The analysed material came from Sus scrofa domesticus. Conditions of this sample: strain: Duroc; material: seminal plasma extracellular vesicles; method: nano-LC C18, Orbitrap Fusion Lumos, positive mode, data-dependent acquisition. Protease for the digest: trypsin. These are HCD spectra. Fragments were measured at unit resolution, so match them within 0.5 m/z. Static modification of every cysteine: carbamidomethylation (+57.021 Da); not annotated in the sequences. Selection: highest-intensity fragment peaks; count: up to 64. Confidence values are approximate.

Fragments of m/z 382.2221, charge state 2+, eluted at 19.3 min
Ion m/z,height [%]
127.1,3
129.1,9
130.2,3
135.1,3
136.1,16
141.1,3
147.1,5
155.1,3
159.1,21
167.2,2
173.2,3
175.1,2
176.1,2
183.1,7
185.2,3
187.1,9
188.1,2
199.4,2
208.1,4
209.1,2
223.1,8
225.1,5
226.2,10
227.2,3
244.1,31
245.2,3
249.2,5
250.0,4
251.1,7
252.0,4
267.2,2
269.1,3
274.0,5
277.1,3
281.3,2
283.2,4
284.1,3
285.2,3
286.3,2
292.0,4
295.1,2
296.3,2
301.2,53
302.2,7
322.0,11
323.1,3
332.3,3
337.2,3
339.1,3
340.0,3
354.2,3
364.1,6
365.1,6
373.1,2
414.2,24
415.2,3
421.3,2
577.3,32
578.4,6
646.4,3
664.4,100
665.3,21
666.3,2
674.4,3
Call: VSYLGPK (99%)
Mods: none | Monoisotopic mass: 762.4276 Da | Precursor mass error: +2.7 ppm | Share of listed intensity explained: 69% | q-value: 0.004 | Order not fixed by the main ion series: none
Fragment matches:
mz,ion
129.1,y_1-H2O
136.1,imm. Y
147.1,y_1
159.1,a_2
187.1,b_2
226.2,y_2-H2O
244.1,y_2
283.2,y_3-H2O
301.2,y_3
322.0,a_3
414.2,y_4
415.2,y_4 isotope
577.3,y_5
578.4,y_5 isotope
646.4,y_6-H2O
664.4,y_6
665.3,y_6 isotope